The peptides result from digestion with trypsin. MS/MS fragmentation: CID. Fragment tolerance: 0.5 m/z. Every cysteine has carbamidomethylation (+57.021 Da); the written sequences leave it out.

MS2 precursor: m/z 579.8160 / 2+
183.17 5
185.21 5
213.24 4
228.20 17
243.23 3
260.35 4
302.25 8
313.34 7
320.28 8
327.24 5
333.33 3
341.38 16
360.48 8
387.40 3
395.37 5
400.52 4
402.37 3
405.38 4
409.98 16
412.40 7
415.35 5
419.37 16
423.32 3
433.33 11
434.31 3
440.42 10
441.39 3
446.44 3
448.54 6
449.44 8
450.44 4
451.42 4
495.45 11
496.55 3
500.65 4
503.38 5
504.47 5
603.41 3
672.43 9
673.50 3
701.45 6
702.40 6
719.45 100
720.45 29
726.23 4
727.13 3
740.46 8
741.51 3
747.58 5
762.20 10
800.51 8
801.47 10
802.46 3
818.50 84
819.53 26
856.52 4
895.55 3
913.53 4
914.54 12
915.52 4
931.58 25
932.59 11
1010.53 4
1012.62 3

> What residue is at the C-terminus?
Lysine (K)

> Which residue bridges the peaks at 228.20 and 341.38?
The match is leucine or isoleucine (L/I): gap 113.18, residue mass 113.08.

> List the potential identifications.
GAVIVYHNGTK
Chance of being right: 0.99

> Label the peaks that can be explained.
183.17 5 ?
185.21 5 ?
213.24 4 ?
228.20 17 b3+
243.23 3 ?
260.35 4 ?
302.25 8 ?
313.34 7 a4+
320.28 8 ?
327.24 5 ?
333.33 3 ?
341.38 16 b4+
360.48 8 y6++
387.40 3 ?
395.37 5 ?
400.52 4 ?
402.37 3 y4-NH3+
405.38 4 ?
409.98 16 y7++
412.40 7 a5+
415.35 5 ?
419.37 16 y4+
423.32 3 ?
433.33 11 ?
434.31 3 ?
440.42 10 b5+
441.39 3 b5+ M+1
446.44 3 ?
448.54 6 ?
449.44 8 ?
450.44 4 ?
451.42 4 ?
495.45 11 ?
496.55 3 ?
500.65 4 ?
503.38 5 ?
504.47 5 ?
603.41 3 b6+
672.43 9 ?
673.50 3 ?
701.45 6 y6-H2O+
702.40 6 ?
719.45 100 y6+
720.45 29 y6+ M+1
726.23 4 ?
727.13 3 ?
740.46 8 b7+
741.51 3 b7+ M+1
747.58 5 ?
762.20 10 ?
800.51 8 y7-H2O+
801.47 10 y7-NH3+
802.46 3 y7-NH3+ M+1
818.50 84 y7+
819.53 26 y7+ M+1
856.52 4 ?
895.55 3 ?
913.53 4 y8-H2O+
914.54 12 y8-NH3+
915.52 4 y8-NH3+ M+1
931.58 25 y8+
932.59 11 y8+ M+1
1010.53 4 ?
1012.62 3 ?